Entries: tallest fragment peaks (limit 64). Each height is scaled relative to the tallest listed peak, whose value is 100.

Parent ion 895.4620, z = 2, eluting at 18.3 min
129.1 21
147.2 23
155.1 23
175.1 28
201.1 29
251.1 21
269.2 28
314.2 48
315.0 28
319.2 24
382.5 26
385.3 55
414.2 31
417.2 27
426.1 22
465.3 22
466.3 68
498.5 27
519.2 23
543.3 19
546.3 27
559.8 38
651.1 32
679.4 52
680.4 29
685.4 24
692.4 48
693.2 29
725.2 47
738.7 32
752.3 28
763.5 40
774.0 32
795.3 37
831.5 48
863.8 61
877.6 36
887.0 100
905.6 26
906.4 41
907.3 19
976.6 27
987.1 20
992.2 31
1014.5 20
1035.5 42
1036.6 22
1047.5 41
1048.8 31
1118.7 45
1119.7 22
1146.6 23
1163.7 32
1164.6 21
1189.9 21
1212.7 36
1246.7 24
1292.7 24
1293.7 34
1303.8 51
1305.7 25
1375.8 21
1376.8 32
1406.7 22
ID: SLLALEKEEEEERSK
Conf.: 0.99
Also possible: n/a
Modifications: none | Chemical formula: C75H128N20O30 | Source protein: Disheveled-associated activator of morphogenesis 1 (DAAM1, Q9Y4D1) | Protein positions: 118-132 | Organism: Homo sapiens | Order not shown by the fragments: S1-L2, E9-S14
Identified fragments:
385.3,b4
314.2,b3
1035.5,y8
906.4,y7
1163.7,y9
201.1,b2
498.5,b5
1292.7,y10
1146.6,y9-NH3
147.2,y1
1036.6,y8 M+1
129.1,y1-H2O
1164.6,y9 M+1
907.3,y7 M+1

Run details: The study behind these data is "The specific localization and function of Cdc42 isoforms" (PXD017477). Source organism: Homo sapiens. Protease for the digest: trypsin. These are HCD spectra acquired on Orbitrap Fusion. Expect fragment mass errors of up to 0.5 m/z.